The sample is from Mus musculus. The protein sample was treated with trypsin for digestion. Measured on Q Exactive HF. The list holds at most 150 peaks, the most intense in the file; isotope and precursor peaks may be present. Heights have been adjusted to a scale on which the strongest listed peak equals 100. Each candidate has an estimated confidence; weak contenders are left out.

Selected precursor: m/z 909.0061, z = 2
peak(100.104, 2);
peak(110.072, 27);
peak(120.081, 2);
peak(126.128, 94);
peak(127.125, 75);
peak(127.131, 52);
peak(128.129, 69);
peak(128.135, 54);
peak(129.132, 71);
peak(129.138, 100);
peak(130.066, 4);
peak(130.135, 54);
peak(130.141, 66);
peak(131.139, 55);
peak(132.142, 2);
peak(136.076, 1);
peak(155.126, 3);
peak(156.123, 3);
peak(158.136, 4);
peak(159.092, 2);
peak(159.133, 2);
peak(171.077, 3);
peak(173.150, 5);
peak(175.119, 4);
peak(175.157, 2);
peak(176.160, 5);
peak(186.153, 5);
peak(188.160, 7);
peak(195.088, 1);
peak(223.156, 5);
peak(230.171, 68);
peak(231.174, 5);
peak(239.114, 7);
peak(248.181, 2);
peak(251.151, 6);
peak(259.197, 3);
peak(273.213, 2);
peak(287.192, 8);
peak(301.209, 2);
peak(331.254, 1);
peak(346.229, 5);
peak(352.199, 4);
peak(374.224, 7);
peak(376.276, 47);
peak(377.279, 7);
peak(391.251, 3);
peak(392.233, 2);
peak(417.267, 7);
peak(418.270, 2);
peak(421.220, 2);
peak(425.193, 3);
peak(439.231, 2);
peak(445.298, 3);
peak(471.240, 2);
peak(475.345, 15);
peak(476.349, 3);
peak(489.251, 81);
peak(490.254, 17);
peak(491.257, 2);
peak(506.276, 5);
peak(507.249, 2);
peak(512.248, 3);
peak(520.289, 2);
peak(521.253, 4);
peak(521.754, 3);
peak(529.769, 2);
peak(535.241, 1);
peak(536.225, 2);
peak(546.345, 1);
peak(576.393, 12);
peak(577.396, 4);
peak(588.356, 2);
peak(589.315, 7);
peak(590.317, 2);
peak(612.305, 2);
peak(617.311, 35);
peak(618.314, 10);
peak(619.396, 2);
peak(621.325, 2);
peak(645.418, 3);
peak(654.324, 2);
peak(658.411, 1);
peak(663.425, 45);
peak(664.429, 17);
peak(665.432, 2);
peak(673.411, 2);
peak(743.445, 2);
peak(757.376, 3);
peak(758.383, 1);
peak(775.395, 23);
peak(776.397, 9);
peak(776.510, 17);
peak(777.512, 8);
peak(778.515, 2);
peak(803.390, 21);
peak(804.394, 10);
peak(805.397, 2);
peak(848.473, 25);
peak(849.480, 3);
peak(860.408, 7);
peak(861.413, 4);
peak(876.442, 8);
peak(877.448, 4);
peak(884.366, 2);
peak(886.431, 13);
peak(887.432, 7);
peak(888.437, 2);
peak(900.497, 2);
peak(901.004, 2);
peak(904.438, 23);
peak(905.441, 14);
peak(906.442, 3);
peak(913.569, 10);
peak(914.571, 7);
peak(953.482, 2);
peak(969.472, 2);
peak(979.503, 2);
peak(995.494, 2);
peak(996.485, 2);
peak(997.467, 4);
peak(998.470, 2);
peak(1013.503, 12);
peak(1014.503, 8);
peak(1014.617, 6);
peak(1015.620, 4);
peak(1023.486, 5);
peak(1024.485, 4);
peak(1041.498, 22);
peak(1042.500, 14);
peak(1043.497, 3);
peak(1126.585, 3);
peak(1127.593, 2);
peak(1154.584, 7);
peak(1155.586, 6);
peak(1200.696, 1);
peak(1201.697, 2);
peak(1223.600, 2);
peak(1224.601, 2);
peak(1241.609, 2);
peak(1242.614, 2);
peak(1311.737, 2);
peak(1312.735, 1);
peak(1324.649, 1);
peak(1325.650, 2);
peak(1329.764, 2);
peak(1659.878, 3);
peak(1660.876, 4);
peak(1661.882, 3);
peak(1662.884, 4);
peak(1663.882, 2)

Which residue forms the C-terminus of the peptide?
That is lysine (K).

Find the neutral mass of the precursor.
Using (m/z − 1.00728) × 2, the mass is 1815.998 Da.

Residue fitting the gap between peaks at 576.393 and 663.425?
With a residue mass of 87.032, serine (S) matches the gap of 87.032.

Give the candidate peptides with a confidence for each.
(tmt)-GSDQWTHISTVK(tmt)
Chance of being right: 99%

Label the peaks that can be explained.
376.276: y1, 475.345: y2, 576.393: y3, 663.425: y4, 776.510: y5, 913.569: y6, 1014.617: y7, 1200.696: y8, 287.192: b1, 374.224: b2, 489.251: b3, 617.311: b4, 803.390: b5, 904.438: b6, 1041.498: b7, 521.253: b7^2, 1154.584: b8, 1241.609: b9, 645.418: y4-18, 1311.737: y9-17, 471.240: b3-18, 886.431: b6-18, 1023.486: b7-18, 512.248: b7-18^2, 1223.600: b9-18, 612.305: b9-18^2, 1324.649: b10-18, 259.197: a1, 346.229: a2, 589.315: a4, 775.395: a5, 876.442: a6, 1013.503: a7, 1126.585: a8, 900.497: precursor-17^2, 223.156: int(HI-28), 239.114: int(TH), 251.151: int(HI), 352.199: int(THI), 425.193: int(WTH), 439.231: int(THIS), 110.072: immonium H, 159.092: immonium W, 230.171: cleaved tag, 126.128: reporter ion, 127.125: reporter ion, 127.131: reporter ion, 128.129: reporter ion, 128.135: reporter ion, 129.132: reporter ion, 129.138: reporter ion, 130.135: reporter ion, 130.141: reporter ion, 131.139: reporter ion, 132.142: reporter ion isotope, 231.174: cleaved tag isotope, 377.279: y1 isotope, 476.349: y2 isotope, 490.254: b3 isotope, 491.257: b3 2nd isotope, 521.754: b7^2 isotope, 577.396: y3 isotope, 590.317: a4 isotope, 618.314: b4 isotope, 664.429: y4 isotope, 665.432: y4 2nd isotope, 776.397: a5 isotope, 777.512: y5 isotope, 778.515: y5 2nd isotope, 804.394: b5 isotope, 805.397: b5 2nd isotope, 877.448: a6 isotope, 887.432: b6-18 isotope, 888.437: b6-18 2nd isotope, 901.004: precursor-17^2 isotope, 905.441: b6 isotope, 906.442: b6 2nd isotope, 914.571: y6 isotope, 1014.503: a7 isotope, 1015.620: y7 isotope, 1024.485: b7-18 isotope, 1042.500: b7 isotope, 1043.497: b7 2nd isotope, 1127.593: a8 isotope, 1155.586: b8 isotope, 1201.697: y8 isotope, 1224.601: b9-18 isotope, 1242.614: b9 isotope, 1312.735: y9-17 isotope, 1325.650: b10-18 isotope